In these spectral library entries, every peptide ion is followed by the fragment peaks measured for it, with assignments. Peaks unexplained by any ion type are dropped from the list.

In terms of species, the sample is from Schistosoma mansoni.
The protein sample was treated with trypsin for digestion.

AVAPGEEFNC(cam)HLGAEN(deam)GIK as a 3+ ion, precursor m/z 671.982
141.102 = 11 internal-AP-CO
143.118 = 100 a2
147.113 = 48 y1
155.082 = 21 internal-PG
169.097 = 6 internal-AP
171.113 = 92 b2
187.072 = 8 internal-GE
226.119 = 3 internal-APG
242.150 = 15 b3
259.093 = 3 internal-EE
260.197 = 6 y2
262.119 = 3 internal-FN
284.124 = 21 internal-PGE
316.115 = 8 internal-GEE
317.219 = 47 y3
413.166 = 12 internal-PGEE
432.245 = 11 y4
560.235 = 7 internal-PGEEF
561.290 = 3 y5
632.323 = 3 y6
654.303 = 3 b7
674.274 = 3 internal-PGEEFN
689.346 = 89 y7
802.429 = 34 y8
939.491 = 24 y9
1099.518 = 10 y10
1212.510 = 3 b11
1213.557 = 7 y11
Probability: 0.99